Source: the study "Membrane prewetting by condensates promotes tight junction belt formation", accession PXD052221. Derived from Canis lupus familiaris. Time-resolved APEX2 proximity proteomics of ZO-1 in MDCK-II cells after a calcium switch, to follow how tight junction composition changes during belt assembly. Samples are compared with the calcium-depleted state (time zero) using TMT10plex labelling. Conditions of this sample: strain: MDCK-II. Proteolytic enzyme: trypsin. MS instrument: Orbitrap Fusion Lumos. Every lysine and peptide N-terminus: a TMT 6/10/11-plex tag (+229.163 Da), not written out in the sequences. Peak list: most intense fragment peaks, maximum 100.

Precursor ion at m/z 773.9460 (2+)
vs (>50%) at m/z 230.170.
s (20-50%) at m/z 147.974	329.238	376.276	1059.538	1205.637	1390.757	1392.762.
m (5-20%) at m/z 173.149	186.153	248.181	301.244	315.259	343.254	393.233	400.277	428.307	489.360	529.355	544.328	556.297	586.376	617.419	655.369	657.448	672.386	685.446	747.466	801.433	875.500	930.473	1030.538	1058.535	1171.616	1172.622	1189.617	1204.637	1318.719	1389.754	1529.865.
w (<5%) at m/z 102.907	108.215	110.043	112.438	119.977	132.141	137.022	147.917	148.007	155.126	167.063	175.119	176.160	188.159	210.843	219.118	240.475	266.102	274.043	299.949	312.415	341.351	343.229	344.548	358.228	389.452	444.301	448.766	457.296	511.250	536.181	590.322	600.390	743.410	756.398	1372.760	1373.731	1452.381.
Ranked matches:
  LGGSQEEQIK (very strong)
Formula: C61[13C]8H117N15[15N]2O22
Mass error: +0.4 ppm
Cleavages seen: 9 of 9
Protein match: Transaldolase (TALDO1, A0A8P0NYK0)
Location: 72-81
Explained peaks: 230.170 = cleaved tag; 376.276 = y1; 801.433 = b6; 343.254 = b1; 315.259 = a1; 489.360 = y2; 1058.535 = b8; 672.386 = b5; 930.473 = b7; 617.419 = y3; 1204.637 = y9; 544.328 = b4; 400.277 = b2; 875.500 = y5; 1171.616 = b9; 1030.538 = a8; 457.296 = b3; 600.390 = y3-NH3